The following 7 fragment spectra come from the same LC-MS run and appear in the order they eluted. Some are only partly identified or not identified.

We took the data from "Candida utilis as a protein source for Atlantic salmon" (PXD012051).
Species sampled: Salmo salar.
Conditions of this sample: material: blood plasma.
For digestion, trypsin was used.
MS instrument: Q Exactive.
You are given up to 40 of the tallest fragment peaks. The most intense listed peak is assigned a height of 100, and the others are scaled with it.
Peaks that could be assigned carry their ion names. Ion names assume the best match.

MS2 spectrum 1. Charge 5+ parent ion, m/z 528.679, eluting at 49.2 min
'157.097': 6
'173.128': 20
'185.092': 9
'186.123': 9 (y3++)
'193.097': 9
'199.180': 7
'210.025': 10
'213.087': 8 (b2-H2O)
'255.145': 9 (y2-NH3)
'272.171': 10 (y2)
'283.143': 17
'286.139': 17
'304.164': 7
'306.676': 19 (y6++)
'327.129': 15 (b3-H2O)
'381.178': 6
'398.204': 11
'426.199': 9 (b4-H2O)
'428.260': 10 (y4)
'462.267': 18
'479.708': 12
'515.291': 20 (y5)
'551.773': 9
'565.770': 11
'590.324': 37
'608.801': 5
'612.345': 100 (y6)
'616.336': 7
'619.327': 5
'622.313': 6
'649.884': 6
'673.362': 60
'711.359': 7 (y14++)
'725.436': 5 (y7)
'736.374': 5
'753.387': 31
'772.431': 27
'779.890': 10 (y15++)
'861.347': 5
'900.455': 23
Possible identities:
1. ETNVLLNPAKHGGEQTSHIPSGVPR via the M+1 peak (moderate, 80%)
2. ETNVLLN[Deamidated]PAKHGGEQTSHIPSGVPR (very weak, 10%)
Either deamidation, or the instrument picked a heavier isotope.

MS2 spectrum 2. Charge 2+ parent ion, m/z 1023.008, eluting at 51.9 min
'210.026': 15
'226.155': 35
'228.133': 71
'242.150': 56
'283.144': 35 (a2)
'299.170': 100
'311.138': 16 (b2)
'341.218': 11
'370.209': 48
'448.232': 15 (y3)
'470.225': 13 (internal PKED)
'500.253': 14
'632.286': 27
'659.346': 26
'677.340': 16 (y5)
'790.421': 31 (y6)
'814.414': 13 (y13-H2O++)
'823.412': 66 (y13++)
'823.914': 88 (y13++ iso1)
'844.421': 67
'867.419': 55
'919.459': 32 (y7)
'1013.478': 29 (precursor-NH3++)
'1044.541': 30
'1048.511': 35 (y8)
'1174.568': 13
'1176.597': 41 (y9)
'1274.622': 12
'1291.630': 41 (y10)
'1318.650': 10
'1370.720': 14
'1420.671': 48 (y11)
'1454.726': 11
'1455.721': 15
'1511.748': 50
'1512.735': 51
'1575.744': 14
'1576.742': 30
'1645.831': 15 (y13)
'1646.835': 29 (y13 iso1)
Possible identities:
1. FYSPKEDKEELTQIC[Carbamidomethyl]R via the M+2 peak (strong, 90%)
Monoisotopic mass: 2041.9779 Da
Matched intensity: 42%
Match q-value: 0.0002
Protein match: Venom factor isoform X1 (LOC106592053, A0ABM3DZ83)

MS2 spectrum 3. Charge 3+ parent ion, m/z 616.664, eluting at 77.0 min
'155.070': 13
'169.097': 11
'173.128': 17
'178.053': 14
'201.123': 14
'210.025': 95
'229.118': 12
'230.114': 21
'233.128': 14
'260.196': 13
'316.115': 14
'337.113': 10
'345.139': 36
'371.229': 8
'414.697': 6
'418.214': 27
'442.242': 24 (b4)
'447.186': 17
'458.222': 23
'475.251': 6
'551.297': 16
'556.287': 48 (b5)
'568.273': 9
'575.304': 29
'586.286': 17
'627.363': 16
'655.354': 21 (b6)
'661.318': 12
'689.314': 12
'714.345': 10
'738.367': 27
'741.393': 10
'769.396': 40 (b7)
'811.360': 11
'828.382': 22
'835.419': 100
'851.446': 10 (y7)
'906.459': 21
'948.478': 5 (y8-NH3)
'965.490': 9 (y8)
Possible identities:
1. RGLDNVNINTEVEFVK via the M+1 peak (strong, 90%)
Monoisotopic mass: 1845.9585 Da
Matched intensity: 19%

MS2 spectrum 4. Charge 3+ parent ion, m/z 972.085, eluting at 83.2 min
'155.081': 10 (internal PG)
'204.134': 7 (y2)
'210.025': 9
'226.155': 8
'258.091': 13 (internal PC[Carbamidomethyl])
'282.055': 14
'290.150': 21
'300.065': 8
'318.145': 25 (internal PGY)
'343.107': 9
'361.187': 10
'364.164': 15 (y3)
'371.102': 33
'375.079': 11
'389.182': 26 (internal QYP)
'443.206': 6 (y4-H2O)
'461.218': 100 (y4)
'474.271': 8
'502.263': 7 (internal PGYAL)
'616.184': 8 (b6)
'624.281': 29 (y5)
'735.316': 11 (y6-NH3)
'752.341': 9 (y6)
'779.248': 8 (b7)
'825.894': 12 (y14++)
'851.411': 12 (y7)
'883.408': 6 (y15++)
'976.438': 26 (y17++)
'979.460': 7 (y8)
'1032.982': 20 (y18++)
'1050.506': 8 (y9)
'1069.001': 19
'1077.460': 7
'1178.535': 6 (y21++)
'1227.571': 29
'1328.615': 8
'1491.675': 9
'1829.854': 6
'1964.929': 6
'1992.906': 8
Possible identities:
1. C[Pyro-carbamidomethyl]SC[Carbamidomethyl]APGYALGEDGRQC[Carbamidomethyl]VAQVQYPC[Carbamidomethyl]GK (moderate, 70%)
2. other (very weak, 30%)

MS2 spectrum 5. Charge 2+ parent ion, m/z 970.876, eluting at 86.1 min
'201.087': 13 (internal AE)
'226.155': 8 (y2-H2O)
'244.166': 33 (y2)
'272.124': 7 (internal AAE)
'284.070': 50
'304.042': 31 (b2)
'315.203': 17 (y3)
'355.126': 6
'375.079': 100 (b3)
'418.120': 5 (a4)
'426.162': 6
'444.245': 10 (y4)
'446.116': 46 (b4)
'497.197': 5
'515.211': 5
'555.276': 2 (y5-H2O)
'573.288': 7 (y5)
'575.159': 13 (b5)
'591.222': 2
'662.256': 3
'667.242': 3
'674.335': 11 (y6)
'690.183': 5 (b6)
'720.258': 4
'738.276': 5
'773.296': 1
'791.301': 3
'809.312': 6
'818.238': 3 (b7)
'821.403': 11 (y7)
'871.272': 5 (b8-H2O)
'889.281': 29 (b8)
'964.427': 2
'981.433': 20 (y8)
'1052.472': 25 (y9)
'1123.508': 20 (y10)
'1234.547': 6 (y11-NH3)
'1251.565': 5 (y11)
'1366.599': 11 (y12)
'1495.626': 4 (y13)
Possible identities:
1. C[Pyro-carbamidomethyl]C[Carbamidomethyl]AAEDQAAC[Carbamidomethyl]FTEEAPK (strong, 90%)
Monoisotopic mass: 1939.7387 Da
Matched intensity: 82%
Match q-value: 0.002

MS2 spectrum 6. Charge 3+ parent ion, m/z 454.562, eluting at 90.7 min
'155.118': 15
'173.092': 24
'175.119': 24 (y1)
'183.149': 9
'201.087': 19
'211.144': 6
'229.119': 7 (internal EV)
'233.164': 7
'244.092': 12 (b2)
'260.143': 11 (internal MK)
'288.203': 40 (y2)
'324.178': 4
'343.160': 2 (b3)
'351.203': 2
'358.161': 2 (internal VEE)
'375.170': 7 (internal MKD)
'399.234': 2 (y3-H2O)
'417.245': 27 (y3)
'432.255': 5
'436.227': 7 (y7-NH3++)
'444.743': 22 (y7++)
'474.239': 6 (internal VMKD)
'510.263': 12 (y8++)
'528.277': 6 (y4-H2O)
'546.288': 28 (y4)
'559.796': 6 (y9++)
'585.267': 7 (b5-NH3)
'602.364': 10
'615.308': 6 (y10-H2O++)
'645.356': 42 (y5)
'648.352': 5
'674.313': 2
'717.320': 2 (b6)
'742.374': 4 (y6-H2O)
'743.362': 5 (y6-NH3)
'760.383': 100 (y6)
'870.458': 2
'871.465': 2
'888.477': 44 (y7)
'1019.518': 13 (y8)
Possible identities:
1. [Carbamyl]-AEVMKDVEELR (strong, 90%)
Monoisotopic mass: 1360.6657 Da
Matched intensity: 80%
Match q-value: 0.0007

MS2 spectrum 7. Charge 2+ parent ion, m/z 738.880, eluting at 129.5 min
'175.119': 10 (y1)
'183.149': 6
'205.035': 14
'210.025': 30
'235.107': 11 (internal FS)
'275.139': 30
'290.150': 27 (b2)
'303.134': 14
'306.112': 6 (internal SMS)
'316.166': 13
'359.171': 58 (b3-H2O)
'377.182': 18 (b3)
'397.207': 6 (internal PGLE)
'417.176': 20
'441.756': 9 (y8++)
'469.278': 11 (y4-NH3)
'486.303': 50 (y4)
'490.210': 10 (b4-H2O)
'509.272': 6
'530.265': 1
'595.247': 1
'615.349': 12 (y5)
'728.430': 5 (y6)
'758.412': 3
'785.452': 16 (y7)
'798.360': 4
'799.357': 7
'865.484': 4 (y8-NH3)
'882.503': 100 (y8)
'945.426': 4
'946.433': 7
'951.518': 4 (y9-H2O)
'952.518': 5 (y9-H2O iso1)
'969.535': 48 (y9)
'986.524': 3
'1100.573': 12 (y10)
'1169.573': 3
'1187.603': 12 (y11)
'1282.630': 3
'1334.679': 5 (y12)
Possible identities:
1. [Carbamyl]-VFSMSPGLEPLTR (strong, 90%)
Monoisotopic mass: 1475.7443 Da
Matched intensity: 72%
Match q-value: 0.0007